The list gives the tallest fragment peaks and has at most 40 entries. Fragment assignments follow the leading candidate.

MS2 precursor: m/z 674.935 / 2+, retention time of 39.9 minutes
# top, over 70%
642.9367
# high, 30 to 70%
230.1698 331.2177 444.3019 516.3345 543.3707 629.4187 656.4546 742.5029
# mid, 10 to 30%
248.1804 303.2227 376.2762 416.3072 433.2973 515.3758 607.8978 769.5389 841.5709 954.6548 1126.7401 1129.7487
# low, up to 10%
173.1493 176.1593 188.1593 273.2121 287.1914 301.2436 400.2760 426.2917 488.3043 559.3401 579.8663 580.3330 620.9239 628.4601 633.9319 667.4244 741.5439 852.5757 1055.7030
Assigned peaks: 376.2762 y1 | 433.2973 y2 | 580.3330 y3 | 331.2177 b1 | 444.3019 b2 | 543.3707 b3 | 656.4546 b4 | 769.5389 b5 | 516.3345 y3-CH4SO | 629.4187 y4-CH4SO | 742.5029 y5-CH4SO | 841.5709 y6-CH4SO | 954.6548 y7-CH4SO | 426.2917 b2-H2O | 852.5757 b6-CH4SO | 303.2227 a1 | 416.3072 a2 | 515.3758 a3 | 628.4601 a4 | 741.5439 a5 | 642.9367 precursor-CH4SO++ | 230.1698 intact tag
Assignment: [TMT6plex]-TLVLLM[Oxidation]GK[TMT6plex]
Confidence: 0.99
Modifications: a TMT 6/10/11-plex tag on the N-terminus, oxidation on M6 and a TMT 6/10/11-plex tag on K8
Share of listed intensity explained: 83%
Bonds covered: 7 of 7
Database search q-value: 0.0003
Taxon: Rattus norvegicus
Stretches of unproven order: none

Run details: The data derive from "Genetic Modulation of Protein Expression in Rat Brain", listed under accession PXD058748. Derived from Rattus norvegicus. Conditions of this sample: material: whole brain. Proteolysis was carried out with trypsin. Fragmentation: HCD; instrument: Orbitrap Fusion.